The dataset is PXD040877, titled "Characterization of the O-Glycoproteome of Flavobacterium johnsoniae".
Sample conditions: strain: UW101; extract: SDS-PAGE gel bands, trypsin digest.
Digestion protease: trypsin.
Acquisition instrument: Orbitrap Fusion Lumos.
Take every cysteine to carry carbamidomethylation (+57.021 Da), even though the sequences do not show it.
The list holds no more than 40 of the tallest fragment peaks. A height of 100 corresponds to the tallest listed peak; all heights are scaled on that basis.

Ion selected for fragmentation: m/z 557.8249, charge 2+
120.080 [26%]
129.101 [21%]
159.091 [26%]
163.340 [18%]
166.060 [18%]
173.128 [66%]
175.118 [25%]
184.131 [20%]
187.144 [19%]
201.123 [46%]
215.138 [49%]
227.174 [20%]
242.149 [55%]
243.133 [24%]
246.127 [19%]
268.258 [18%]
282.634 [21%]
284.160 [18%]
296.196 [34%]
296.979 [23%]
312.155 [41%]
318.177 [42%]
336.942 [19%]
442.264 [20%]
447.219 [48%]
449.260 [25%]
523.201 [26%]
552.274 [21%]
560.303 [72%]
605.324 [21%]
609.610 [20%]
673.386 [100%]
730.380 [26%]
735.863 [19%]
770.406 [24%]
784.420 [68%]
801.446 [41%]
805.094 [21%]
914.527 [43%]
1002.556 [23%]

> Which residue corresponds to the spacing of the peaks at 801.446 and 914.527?
A gap of 113.081 fits leucine or isoleucine (L/I), residue mass 113.084.

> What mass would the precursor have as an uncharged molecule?
Neutral mass: 1113.635 Da; formula: (m/z − 1.00728) × 2.

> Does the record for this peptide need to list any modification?
Negative.

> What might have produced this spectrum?
* LSLQLLENGK | confident

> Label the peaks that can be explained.
129.101	y1-H2O
173.128	a2
201.123	b2
215.138	int LE-CO
227.174	int LL
242.149	int LQ
243.133	int LE
296.196	b3-H2O
318.177	y3
442.264	b4
447.219	y4
449.260	y8-NH3++
560.303	y5
673.386	y6
784.420	y7-NH3
801.446	y7
914.527	y8

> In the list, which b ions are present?
b2 and b4.